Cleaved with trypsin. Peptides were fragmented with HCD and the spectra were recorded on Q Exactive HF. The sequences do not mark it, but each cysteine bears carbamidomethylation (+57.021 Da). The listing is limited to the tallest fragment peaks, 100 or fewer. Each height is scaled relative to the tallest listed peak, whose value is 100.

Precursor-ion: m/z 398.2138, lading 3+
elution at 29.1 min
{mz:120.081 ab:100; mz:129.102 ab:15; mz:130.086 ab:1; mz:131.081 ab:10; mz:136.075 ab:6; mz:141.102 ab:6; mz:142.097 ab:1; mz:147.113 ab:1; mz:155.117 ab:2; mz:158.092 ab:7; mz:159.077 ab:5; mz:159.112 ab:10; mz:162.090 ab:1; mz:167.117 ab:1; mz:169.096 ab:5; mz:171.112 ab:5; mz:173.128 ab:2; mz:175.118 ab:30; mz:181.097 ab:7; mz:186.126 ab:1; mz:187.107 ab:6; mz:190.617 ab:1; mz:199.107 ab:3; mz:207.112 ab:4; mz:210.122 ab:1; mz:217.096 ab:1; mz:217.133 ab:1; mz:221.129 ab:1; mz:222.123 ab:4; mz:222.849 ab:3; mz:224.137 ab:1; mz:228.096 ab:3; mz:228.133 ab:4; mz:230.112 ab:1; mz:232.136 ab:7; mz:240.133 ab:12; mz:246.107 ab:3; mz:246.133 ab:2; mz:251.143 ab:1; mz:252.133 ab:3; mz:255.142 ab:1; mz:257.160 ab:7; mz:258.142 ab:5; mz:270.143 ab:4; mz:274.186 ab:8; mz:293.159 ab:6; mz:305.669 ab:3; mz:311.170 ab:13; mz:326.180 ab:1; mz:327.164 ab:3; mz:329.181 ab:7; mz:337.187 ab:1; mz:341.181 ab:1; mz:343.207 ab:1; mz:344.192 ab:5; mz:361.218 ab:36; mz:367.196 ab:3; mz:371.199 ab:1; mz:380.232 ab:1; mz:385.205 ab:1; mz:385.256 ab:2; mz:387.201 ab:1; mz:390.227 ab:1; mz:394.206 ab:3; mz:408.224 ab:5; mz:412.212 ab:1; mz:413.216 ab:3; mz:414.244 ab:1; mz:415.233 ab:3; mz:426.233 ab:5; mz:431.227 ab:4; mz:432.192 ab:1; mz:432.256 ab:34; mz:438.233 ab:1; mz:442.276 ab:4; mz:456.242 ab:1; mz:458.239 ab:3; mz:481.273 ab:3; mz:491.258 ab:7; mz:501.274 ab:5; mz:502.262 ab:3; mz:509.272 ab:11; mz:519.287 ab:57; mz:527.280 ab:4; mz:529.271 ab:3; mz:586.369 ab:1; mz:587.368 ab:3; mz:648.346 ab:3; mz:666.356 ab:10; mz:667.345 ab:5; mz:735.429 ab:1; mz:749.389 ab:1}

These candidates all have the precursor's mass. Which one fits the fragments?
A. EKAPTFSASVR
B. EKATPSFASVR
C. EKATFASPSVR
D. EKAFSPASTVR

The peptide is EKAPTFSASVR (A).

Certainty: confident, 99%
Peak annotations:
m/z 175.118: y1+ +R
m/z 274.186: y2+ +V
m/z 361.218: y3+ +S
m/z 432.256: y4+ +A
m/z 519.287: y5+ +S
m/z 666.356: y6+ +F
m/z 258.142: b2+ +EK
m/z 329.181: b3+ +A
m/z 426.233: b4+ +P
m/z 527.280: b5+ +T
m/z 158.092: y1-NH3+
m/z 257.160: y2-NH3+
m/z 343.207: y3-H2O+
m/z 344.192: y3-NH3+
m/z 414.244: y4-H2O+
m/z 501.274: y5-H2O+
m/z 502.262: y5-NH3+
m/z 251.143: y5-H2O++
m/z 648.346: y6-H2O+
m/z 749.389: y7-H2O+
m/z 240.133: b2-H2O+
m/z 311.170: b3-H2O+
m/z 408.224: b4-H2O+
m/z 509.272: b5-H2O+
m/z 255.142: b5-H2O++
m/z 131.081: internal-SA-CO
m/z 141.102: internal-AP-CO
m/z 159.077: internal-SA
m/z 159.112: internal-SV-CO
m/z 169.096: internal-AP
m/z 171.112: internal-PT-CO
m/z 181.097: internal-PT-H2O
m/z 187.107: internal-SV
m/z 199.107: internal-PT
m/z 228.096: internal-SAS-H2O
m/z 246.107: internal-SAS
m/z 252.133: internal-APT-H2O
m/z 270.143: internal-APT
m/z 120.081: immonium F